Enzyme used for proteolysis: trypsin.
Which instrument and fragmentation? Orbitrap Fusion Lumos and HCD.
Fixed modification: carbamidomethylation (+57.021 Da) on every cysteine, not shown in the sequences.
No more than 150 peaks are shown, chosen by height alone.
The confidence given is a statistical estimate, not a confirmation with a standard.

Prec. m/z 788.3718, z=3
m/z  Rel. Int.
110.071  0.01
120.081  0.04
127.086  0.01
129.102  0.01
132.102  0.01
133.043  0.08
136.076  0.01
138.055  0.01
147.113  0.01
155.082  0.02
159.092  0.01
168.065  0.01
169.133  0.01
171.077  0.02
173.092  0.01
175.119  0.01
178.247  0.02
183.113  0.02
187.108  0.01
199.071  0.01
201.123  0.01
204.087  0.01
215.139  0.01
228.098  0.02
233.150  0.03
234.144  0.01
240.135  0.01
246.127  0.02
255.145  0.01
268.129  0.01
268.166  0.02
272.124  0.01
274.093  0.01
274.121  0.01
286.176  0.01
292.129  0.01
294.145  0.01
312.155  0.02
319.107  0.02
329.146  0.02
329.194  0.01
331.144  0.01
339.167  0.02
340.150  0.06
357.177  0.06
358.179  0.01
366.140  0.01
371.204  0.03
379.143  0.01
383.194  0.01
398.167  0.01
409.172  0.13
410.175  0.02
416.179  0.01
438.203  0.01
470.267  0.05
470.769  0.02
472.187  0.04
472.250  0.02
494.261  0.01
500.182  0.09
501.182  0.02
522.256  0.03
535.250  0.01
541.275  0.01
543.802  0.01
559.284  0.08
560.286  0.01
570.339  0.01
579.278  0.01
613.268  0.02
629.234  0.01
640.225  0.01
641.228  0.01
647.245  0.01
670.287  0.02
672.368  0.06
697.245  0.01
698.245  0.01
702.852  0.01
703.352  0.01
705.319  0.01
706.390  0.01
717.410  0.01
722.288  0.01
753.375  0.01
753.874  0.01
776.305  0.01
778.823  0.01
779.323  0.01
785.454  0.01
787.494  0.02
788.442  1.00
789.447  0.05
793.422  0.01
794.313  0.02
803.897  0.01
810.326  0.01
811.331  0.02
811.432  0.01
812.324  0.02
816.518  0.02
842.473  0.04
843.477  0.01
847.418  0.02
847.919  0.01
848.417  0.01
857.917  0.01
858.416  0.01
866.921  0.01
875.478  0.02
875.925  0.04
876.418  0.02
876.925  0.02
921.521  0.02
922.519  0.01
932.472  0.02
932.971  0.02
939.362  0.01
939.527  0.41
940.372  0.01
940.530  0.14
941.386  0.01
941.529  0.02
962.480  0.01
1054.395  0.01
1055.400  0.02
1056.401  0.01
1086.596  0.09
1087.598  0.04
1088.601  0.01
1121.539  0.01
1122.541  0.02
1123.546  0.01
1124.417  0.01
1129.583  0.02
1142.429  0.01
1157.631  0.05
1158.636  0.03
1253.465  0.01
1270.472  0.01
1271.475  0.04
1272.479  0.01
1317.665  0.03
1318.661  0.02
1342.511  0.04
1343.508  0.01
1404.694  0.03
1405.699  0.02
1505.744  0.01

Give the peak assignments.
147.113 y1 +K; 234.144 y2 +S; 371.204 y3 +H; 472.250 y4 +T; 559.284 y5 +S; 672.368 y6 +I; 785.454 y7 +L; 842.473 y8 +G; 939.527 y9 +P; 470.267 y9++; 1086.596 y10 +F; 543.802 y10++; 1157.631 y11 +A; 1317.665 y12 +C; 1404.694 y13 +S; 702.852 y13++; 1505.744 y14 +T; 753.375 y14++; 803.897 y15++ +T; 847.418 y16++ +S; 875.925 y17++ +G; 932.472 y18++ +L; 340.150 b3 +[-17.0265]-QDL; 500.182 b4 +C; 613.268 b5 +L; 670.287 b6 +G; 129.102 y1-H2O; 541.275 y5-H2O; 921.521 y9-H2O; 866.921 y17-H2O++; 199.071 a2; 312.155 a3; 472.187 a4; 127.086 PG-CO internal; 155.082 PG internal; 183.113 IS-H2O internal; 201.123 IS internal; 246.127 LC-CO internal; 268.166 PGL internal; 274.121 LC internal; 319.107 SCA internal; 331.144 CLG internal; 379.143 CAF internal; 110.071 imm. H; 120.081 imm. F; 133.043 imm. C(cam); 470.769 y9++ 13C; 501.182 b4 13C; 560.286 y5 13C; 703.352 y13++ 13C; 753.874 y14++ 13C; 843.477 y8 13C; 847.919 y16++ 13C; 848.417 y16++ 13C2; 922.519 y9-H2O 13C; 932.971 y18++ 13C; 940.530 y9 13C; 941.529 y9 13C2; 1087.598 y10 13C; 1088.601 y10 13C2; 1158.636 y11 13C; 1318.661 y12 13C; 1405.699 y13 13C

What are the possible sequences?
[-17.0265]-QDLCLGSTTSCAFPGLISTHSK
ID confidence: very high, 99%

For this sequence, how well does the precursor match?
The m/z calculates to 788.3717, so the error is +0.1 ppm.